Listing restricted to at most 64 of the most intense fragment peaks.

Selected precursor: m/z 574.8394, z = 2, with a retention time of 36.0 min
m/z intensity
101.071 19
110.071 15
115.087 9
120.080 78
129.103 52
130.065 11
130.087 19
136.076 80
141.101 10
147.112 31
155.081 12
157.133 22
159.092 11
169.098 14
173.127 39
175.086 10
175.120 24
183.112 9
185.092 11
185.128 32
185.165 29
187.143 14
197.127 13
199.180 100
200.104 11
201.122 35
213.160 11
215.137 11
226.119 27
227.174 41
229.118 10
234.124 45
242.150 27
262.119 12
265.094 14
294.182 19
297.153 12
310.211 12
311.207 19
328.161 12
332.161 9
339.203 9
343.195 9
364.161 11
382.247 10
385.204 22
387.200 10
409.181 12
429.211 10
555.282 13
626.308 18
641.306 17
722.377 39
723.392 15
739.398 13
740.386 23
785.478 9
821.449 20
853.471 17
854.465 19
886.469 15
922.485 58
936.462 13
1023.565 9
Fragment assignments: 147.112 y1 +K; 294.182 y2 +F; 722.377 y6; 821.449 y7 +V; 922.485 y8 +T; 227.174 b2 +LL; 129.103 y1-H2O; 130.087 y1-NH3; 310.211 b3-H2O; 739.398 b7-NH3; 199.180 a2; 328.161 internal-NNV; 120.080 imm. F
Interpretation: LLTVTNNVFK
P(correct): 99%
Mods: none | Monoisotopic mass: 1147.6601 Da | Mass error: +3.6 ppm | Bond coverage: 5 of 9 | Stretches of unproven order: T5-V8

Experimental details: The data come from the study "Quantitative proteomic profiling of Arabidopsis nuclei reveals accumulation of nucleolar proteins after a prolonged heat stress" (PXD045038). Species of origin: Arabidopsis thaliana. The sample: strain: Col-0; material: seedling nuclei; time: 15-day-old seedlings; medium: MS medium with 1% sucrose; extract: nuclear protein extract. Proteins were subjected to digestion with trypsin. The mass spectrometer used for acquisition was Q Exactive Plus.